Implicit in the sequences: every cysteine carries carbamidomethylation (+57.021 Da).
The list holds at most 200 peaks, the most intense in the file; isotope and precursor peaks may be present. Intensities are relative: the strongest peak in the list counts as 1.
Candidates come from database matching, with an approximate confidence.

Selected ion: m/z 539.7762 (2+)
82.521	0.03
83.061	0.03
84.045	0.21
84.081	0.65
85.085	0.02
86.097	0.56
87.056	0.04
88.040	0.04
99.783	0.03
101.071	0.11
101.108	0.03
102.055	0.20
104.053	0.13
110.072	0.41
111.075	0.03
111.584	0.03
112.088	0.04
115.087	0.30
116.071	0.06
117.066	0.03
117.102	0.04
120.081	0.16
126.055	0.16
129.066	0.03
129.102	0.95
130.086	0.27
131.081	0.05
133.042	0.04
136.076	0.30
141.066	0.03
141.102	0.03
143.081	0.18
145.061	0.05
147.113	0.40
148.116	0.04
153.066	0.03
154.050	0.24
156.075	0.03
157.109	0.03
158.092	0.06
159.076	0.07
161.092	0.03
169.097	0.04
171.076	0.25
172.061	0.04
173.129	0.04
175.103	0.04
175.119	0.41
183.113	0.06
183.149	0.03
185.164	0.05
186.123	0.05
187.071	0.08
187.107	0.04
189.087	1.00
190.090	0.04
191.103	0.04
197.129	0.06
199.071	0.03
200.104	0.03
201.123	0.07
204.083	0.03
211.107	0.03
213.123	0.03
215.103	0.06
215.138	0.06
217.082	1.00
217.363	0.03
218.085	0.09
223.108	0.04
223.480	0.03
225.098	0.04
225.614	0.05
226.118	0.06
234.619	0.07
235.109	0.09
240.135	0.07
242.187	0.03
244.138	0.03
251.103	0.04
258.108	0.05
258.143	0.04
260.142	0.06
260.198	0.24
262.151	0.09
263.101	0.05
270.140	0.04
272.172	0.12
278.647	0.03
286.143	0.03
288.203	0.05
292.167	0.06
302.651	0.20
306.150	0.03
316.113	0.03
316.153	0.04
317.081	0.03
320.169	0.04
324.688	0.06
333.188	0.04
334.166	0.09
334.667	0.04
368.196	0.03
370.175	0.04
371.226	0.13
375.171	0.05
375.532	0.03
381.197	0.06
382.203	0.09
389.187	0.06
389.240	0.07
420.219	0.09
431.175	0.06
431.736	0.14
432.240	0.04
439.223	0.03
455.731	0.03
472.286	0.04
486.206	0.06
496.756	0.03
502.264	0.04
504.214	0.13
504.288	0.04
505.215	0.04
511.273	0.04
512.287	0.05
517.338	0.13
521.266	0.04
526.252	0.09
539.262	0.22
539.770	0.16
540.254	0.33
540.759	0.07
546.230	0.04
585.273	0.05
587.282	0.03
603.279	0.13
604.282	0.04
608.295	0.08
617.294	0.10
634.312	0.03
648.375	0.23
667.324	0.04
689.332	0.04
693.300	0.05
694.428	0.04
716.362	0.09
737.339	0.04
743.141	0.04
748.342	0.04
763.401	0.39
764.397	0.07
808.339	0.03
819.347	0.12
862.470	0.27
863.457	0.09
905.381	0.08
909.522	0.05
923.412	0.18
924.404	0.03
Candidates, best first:
1. SEVDMKEIK: 0.99
Modified residues: none
Molecular formula: C45H79N11O17S
Error: +0.2 ppm
Intensity explained: 48%
Precursor neutral mass: 1077.538 Da
Fragment assignments: 147.113 is y1, 260.198 is y2, 389.240 is y3, 517.338 is y4, 648.375 is y5, 324.688 is y5^2+, 763.401 is y6, 382.203 is y6^2+, 862.470 is y7, 431.736 is y7^2+, 217.082 is b2, 316.153 is b3, 431.175 is b4, 819.347 is b7, 129.102 is y1-H2O, 130.086 is y1-NH3, 242.187 is y2-H2O, 371.226 is y3-H2O, 199.071 is b2-H2O, 189.087 is a2, 375.171 is int(DMK), 389.187 is int(MKE), 504.214 is int(DMKE), 84.045 is immonium E-H2O, 84.081 is immonium K-NH3, 86.097 is immonium L/I, 88.040 is immonium D, 101.108 is immonium K, 102.055 is immonium E, 104.053 is immonium M, 85.085 is immonium K-NH3 M+1, 148.116 is y1 M+1, 190.090 is a2 M+1, 218.085 is b2 M+1, 432.240 is y7^2+ M+1, 505.215 is int(DMKE) M+1

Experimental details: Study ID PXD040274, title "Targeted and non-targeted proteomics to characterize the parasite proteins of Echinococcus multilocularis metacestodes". Sample organism: Echinococcus multilocularis. Experimental condition: material: metacestode vesicle tissue; method: nanoLC C18, Q Exactive, data-dependent label-free. Enzymatic digestion was performed using trypsin. The technique used to fragment the peptides was HCD.